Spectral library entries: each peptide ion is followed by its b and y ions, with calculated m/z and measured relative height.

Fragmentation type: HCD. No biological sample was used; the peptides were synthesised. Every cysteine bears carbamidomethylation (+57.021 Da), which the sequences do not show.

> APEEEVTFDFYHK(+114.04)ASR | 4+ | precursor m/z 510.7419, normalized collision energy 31
-----
169.097  5 = b2
175.119  6 = y1
262.151  6 = y2
298.140  6 = b3
333.188  14 = y3
356.696  26 = y5++
427.182  11 = b4
428.876  5 = y9+++
438.228  26 = y6++
462.558  2 = y10+++
511.762  44 = y7++
556.225  54 = b5
569.275  100 = y8++
575.326  24 = y4
642.810  92 = y9++
655.293  26 = b6
656.974  2 = y15+++
693.333  53 = y10++
712.385  30 = y5
742.868  3 = y11++
756.341  6 = b7
807.389  1 = y12++
871.910  1 = y13++
875.448  14 = y6
1022.517  5 = y7
1137.544  5 = y8
-----

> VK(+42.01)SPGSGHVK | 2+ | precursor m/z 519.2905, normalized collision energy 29
-----
147.113  9 = y1
246.181  3 = y2
270.181  68 = b2
357.213  31 = b3
396.704  4 = b8++
469.756  14 = y9++
584.315  8 = y6
681.368  55 = y7
768.400  100 = y8
-----

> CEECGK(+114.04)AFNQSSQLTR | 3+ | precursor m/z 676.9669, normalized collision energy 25
-----
175.119  9 = y1
276.167  15 = y2
290.081  37 = b2
389.251  11 = y3
410.220  6 = y7++
419.123  24 = b3
439.660  5 = b6++
467.241  11 = y8++
475.179  10 = b7++
517.309  13 = y4
540.775  7 = y9++
548.713  11 = b8++
576.294  5 = y10++
579.154  8 = b4
604.341  42 = y5
605.734  10 = b9++
636.175  4 = b5
669.764  18 = b10++
691.373  100 = y6
697.363  8 = y11++
725.873  25 = y12++
805.889  26 = y13++
819.432  43 = y7
870.410  32 = y14++
878.313  13 = b6
933.475  46 = y8
934.931  4 = y15++
949.350  17 = b7
1080.543  17 = y9
1096.419  15 = b8
1151.580  18 = y10
-----

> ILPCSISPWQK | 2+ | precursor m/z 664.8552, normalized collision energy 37
-----
147.113  23 = y1
227.175  16 = b2
275.171  28 = y2
461.251  18 = y3
503.245  4 = y8++
551.771  30 = y9++
558.303  100 = y4
571.291  3 = b5
645.336  47 = y5
758.420  15 = y6
845.452  51 = y7
1005.482  43 = y8
1102.535  27 = y9
-----

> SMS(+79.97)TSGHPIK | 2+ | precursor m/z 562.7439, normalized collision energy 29
-----
147.113  56 = y1
219.080  51 = b2
260.197  10 = y2
357.250  100 = y3
386.078  9 = b3
453.708  22 = y8++
494.309  9 = y4
551.330  24 = y5
638.362  64 = y6
739.410  62 = y7
768.238  18 = b7
906.408  68 = y8
978.375  9 = b9
-----

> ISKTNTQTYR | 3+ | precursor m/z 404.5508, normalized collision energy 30
-----
175.119  33 = y1
201.123  7 = b2
220.119  2 = y3++
323.182  3 = b6++
329.218  2 = b3
334.672  1 = y5++
338.182  26 = y2
430.266  2 = b4
439.230  82 = y3
506.265  35 = y8++
519.267  4 = b9++
544.309  3 = b5
549.781  100 = y9++
567.289  37 = y4
645.357  2 = b6
668.336  22 = y5
782.379  37 = y6
883.427  98 = y7
-----

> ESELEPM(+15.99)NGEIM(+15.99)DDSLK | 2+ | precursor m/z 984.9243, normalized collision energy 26
-----
147.113  3 = y1
217.082  3 = b2
346.124  23 = b3
459.209  20 = b4
462.256  3 = y4
577.283  6 = y5
588.251  41 = b5
691.302  100 = y12++
724.318  11 = y6
755.824  8 = y13++
812.366  3 = y14++
832.339  2 = b7
837.402  11 = y7
1023.466  12 = y9
1137.509  8 = y10
1381.597  97 = y12
1510.640  3 = y13
-----

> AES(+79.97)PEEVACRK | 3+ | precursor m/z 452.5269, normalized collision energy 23
-----
147.113  3 = y1
201.087  39 = b2
267.644  3 = y4++
317.179  11 = y5++
368.085  15 = b3
381.700  4 = y6++
446.221  21 = y7++
463.245  7 = y3
494.748  87 = y8++
534.282  15 = y4
578.247  100 = y9++
594.181  3 = b5
633.350  7 = y5
642.768  12 = y10++
723.223  6 = b6
762.393  7 = y6
-----

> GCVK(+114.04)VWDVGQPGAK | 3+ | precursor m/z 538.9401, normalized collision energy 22
-----
147.113  3 = y1
218.059  34 = b2
275.171  1 = y3
280.136  3 = b4++
317.128  11 = b3
328.690  15 = y7++
329.671  2 = b5++
372.224  30 = y4
386.203  6 = y8++
422.710  10 = b6++
479.243  19 = y9++
480.224  16 = b7++
500.283  7 = y5
528.777  4 = y10++
529.758  10 = b8++
557.304  100 = y6
559.266  15 = b4
622.298  2 = b10++
649.846  36 = y11++
656.373  40 = y7
658.334  42 = b5
699.380  47 = y12++
771.400  57 = y8
844.413  8 = b6
957.479  14 = y9
959.440  20 = b7
1056.547  4 = y10
1058.509  2 = b8
1115.530  1 = b9
-----

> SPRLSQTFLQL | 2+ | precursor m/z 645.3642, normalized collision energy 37
-----
132.102  13 = y1
185.092  1 = b2
260.160  18 = y2
335.188  3 = b6++
341.193  9 = b3
373.245  3 = y3
385.711  10 = b7++
454.277  6 = b4
459.246  4 = b8++
541.309  8 = b5
669.368  26 = b6
770.416  71 = b7
917.484  100 = b8
1030.568  43 = b9
1158.627  5 = b10
-----

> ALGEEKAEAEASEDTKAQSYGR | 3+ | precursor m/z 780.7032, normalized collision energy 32
-----
175.119  6 = y1
185.128  25 = b2
232.140  7 = y2
242.150  12 = b3
371.193  10 = b4
395.204  10 = y3
405.217  16 = y7++
455.741  35 = y8++
482.236  26 = y4
500.235  8 = b5
513.254  12 = y9++
514.748  4 = b10++
550.267  3 = b11++
577.775  7 = y10++
593.783  2 = b12++
610.294  33 = y5
621.291  16 = y11++
628.330  6 = b6
656.810  24 = y12++
658.304  4 = b13++
681.331  100 = y6
699.367  11 = b7
721.331  9 = y13++
756.850  19 = y14++
809.426  25 = y7
821.371  20 = y15++
828.410  13 = b8
830.389  3 = b16++
856.890  46 = y16++
865.908  5 = b17++
899.447  12 = b9
910.474  22 = y8
920.937  31 = y17++
985.458  19 = y18++
1025.501  24 = y9
1028.490  14 = b10
1049.980  4 = y19++
1078.491  31 = y20++
1099.527  10 = b11
1154.544  9 = y10
1186.559  3 = b12
1241.576  16 = y11
1312.613  9 = y12
1315.601  3 = b13
1430.628  7 = b14
1441.655  5 = y13
1512.693  4 = y14
1531.676  3 = b15
1641.735  2 = y15
1712.772  2 = y16
-----

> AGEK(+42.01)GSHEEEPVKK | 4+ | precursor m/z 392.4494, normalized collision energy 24
-----
129.066  20 = b2
147.113  11 = y1
236.168  17 = y4++
275.208  8 = y2
361.521  3 = y9+++
374.276  3 = y3
380.528  10 = y10+++
419.688  2 = b8++
429.732  2 = y7++
437.230  43 = y11+++
471.329  17 = y4
480.244  21 = y12+++
484.209  6 = b9++
498.261  8 = y8++
499.251  100 = y13+++
541.777  4 = y9++
548.731  7 = b10++
570.288  63 = y10++
600.372  3 = y5
655.341  67 = y11++
729.414  7 = y6
858.457  3 = y7
-----